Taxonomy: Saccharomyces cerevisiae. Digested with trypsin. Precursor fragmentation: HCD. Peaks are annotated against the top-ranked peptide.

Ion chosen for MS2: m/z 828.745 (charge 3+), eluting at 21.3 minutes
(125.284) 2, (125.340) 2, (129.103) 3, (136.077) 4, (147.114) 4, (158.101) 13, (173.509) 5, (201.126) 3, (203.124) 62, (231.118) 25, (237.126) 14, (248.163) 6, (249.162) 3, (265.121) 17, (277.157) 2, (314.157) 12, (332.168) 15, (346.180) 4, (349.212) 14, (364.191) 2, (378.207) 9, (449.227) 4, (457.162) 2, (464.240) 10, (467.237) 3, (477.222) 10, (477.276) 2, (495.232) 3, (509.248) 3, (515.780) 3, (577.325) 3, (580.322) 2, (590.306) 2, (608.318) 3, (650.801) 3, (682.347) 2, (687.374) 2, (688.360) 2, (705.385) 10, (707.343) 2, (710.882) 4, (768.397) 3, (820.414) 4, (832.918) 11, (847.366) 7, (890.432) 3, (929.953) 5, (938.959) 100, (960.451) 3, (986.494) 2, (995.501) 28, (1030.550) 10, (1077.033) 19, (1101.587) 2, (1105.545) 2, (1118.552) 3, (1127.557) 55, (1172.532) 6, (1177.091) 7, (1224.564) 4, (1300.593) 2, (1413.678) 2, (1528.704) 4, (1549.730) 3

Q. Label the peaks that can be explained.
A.
* 129.103 = y1-H2O
* 136.077 = imm. Y
* 147.114 = y1
* 201.126 = VT internal
* 203.124 = a2
* 231.118 = b2
* 237.126 = TY-CO internal
* 248.163 = y2
* 249.162 = YL-CO internal
* 265.121 = TY internal
* 277.157 = YL internal
* 314.157 = b3-H2O
* 332.168 = b3
* 346.180 = VTY-H2O internal
* 349.212 = y3
* 364.191 = VTY internal
* 378.207 = TYL internal
* 457.162 = PDED internal
* 464.240 = y4
* 467.237 = a4
* 477.222 = b4-H2O
* 477.276 = VTYL internal
* 495.232 = b4
* 515.780 = y9++
* 577.325 = y5
* 580.322 = a5
* 590.306 = b5-H2O
* 608.318 = b5
* 682.347 = PIDQID internal
* 687.374 = y6-H2O
* 688.360 = y6-NH3
* 705.385 = y6
* 710.882 = y12++
* 768.397 = y13++
* 820.414 = y7
* 832.918 = b14++
* 890.432 = b15++
* 929.953 = y16-H2O++
* 938.959 = y16++
* 986.494 = y17-H2O++
* 995.501 = y17++
* 1030.550 = y9
* 1077.033 = y18++
* 1101.587 = y10
* 1118.552 = y19-H2O++
* 1127.557 = y19++
* 1177.091 = y20++

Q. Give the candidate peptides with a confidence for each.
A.
- MVTYLPDEDRYAPIDQIDTTK: very strong

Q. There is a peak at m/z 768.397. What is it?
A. m/z: 768.397 | Ion: y13++ | Description: the last 13 residues (DRYAPIDQIDTTK), charge 2+

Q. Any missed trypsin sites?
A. 1 skipped, after R10.

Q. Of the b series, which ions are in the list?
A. b2, b3, b4, b5, b14 and b15.

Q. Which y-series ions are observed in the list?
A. y1, y2, y3, y4, y5, y6, y7, y9, y10, y12, y13, y16, y17, y18, y19 and y20.